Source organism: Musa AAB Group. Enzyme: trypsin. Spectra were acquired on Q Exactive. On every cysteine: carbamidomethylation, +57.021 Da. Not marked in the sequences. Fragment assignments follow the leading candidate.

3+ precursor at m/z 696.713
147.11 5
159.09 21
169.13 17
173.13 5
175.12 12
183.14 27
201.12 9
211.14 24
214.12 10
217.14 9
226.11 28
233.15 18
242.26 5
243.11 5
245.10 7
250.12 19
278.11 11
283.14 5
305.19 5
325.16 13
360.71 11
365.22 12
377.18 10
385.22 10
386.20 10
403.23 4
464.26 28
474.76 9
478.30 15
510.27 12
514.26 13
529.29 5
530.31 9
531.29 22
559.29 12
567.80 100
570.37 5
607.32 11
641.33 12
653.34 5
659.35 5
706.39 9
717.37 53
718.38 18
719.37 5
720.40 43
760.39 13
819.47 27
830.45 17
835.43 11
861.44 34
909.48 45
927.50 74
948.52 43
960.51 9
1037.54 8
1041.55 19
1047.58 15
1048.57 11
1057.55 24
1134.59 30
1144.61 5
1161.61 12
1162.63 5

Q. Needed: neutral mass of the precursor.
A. The value is 2087.117 Da, the product of (m/z − 1.00728) and 3.

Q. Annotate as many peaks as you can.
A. 927.50 (y7), 717.37 (y5), 720.40 (b7), 948.52 (b9), 464.26 (y7^2), 819.47 (b8), 531.29 (y4), 159.09 (imm(W)), 1041.55 (y8), 830.45 (y6), 478.30 (b5), 1047.58 (b10), 514.26 (y4-NH3), 510.27 (int. PAVNQ), 365.22 (int. PPAV), 607.32 (int. PPAVNQ), 386.20 (y3-NH3), 385.22 (y3-H2O), 653.34 (int. PLWQQ), 147.11 (y1), 403.23 (y3)

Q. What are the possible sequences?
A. IPPAVNQVEVNPLWQQQK
Estimated probability: 0.98

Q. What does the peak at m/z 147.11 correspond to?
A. m/z 147.11 corresponds to y1, i.e. the last residue (K), charge 1+.

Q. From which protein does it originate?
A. (wild Malaysian banana) hypothetical protein (GSMUA_16410.1, A0A804L5V4, Musa acuminata), residues 194 to 211 (shared; other genes: 6).

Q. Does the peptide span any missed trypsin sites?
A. None present.

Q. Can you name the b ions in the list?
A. b5, b7, b8, b9 and b10.